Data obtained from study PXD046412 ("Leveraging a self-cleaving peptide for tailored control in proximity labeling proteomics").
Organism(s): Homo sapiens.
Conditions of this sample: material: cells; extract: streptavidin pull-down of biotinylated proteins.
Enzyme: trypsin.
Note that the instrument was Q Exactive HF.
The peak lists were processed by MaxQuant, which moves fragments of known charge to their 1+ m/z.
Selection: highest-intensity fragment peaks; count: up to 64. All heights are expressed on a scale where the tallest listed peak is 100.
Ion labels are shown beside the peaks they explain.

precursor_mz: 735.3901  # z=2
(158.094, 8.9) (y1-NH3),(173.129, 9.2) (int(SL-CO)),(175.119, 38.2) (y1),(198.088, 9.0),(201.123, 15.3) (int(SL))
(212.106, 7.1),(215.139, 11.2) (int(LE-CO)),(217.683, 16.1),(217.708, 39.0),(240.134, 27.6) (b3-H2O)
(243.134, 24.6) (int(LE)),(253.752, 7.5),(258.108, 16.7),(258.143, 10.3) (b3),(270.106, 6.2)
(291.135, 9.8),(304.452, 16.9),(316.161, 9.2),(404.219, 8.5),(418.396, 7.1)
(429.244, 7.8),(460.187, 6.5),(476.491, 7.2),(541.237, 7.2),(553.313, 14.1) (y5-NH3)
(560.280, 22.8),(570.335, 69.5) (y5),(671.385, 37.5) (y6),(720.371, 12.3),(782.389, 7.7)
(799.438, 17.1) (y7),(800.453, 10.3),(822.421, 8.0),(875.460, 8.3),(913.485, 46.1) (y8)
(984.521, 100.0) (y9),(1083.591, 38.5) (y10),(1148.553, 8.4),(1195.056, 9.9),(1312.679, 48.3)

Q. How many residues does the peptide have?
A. Its length is 14 residues.

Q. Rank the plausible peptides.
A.
1) GSLEVANQTPGLQR | high, 99%

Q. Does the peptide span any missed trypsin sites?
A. Missed sites: 0.

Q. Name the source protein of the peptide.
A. Chromodomain-helicase-DNA-binding protein 6 (CHD6, Q8TD26), residues 1915 to 1928.

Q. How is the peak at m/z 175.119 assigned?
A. m/z 175.119 is y1: the last residue (R), charge 1+.